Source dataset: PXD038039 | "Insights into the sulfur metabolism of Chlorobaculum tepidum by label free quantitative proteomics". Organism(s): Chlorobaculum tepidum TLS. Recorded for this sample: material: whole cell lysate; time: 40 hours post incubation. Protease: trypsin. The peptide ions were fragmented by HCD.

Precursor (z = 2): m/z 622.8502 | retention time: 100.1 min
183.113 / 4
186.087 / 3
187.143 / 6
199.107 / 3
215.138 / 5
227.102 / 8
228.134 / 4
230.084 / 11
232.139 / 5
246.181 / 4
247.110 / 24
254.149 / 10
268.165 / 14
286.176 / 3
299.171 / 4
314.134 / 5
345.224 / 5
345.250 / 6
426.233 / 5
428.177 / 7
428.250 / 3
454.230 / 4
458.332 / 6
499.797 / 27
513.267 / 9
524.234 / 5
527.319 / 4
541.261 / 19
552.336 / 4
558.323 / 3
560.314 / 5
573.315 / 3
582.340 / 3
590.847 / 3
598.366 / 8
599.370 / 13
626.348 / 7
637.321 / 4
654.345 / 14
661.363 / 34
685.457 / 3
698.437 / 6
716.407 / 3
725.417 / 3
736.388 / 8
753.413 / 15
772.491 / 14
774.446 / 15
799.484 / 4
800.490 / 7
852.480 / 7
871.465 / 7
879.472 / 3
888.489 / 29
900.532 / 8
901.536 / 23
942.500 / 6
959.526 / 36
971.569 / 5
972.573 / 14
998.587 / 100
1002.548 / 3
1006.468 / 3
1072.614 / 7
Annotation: 959.526 -> y9, 661.363 -> y6, 888.489 -> y8, 774.446 -> y7, 268.165 -> b3-H2O, 871.465 -> y8-NH3, 1072.614 -> y10, 942.500 -> y9-NH3, 560.314 -> y5, 232.139 -> y2, 345.224 -> y3, 299.171 -> int IAN, 454.230 -> b5-NH3, 286.176 -> b3
Likeliest peptide: ATIANITNTIGR
Confidence: 0.99
Chemical formula: C52H93N17O18; Mass error: -2.1 ppm; Cleavages seen: 8 of 11; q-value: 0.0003; Source protein: cysteine synthase (cysK, Q8KEI9); Protein's organism: Chlorobaculum tepidum; Precursor neutral mass: 1243.686 Da; Order not shown by the fragments: A1-T2, N8-T9, G11-R12
Likely co-fragmented peptide: VM(+15.99)PESNLIVVK/2 at m/z 622.85, with 246.181 -> y2, 247.110 -> b2, 345.250 -> y3, 458.332 -> y4, 685.457 -> y6, 772.491 -> y7, 901.536 -> y8, 998.587 -> y9